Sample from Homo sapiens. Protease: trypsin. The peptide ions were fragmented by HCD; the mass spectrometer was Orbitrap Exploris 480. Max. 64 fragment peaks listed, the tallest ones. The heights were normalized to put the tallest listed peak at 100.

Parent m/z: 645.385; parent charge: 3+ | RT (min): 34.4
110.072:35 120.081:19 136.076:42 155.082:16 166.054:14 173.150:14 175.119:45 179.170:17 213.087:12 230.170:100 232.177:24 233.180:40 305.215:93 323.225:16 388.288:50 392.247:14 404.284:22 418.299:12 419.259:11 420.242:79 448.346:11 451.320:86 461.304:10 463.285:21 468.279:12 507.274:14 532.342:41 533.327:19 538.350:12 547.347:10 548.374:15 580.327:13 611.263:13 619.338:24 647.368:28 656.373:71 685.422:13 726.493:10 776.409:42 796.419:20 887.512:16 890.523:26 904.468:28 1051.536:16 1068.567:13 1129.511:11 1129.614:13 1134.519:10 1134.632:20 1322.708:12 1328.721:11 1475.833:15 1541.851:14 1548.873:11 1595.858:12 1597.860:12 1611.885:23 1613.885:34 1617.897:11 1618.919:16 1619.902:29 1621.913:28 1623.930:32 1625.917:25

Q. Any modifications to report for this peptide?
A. Yes, the peptide carries a TMTpro tag on the N-terminus, a TMTpro tag on K7 and a TMTpro tag on K8.

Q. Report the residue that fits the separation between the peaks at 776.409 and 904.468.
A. The match is glutamine (Q): gap 128.059, residue mass 128.059.

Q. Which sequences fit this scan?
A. (+304.21)-DLNEQFK(+304.21)K(+304.21), confident

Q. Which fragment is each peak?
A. 451.32: y1, 420.24: b1, 533.33: b2, 647.37: b3, 776.41: b4, 904.47: b5, 1051.54: b6, 392.25: a1, 120.08: immonium F, 305.22: whole tag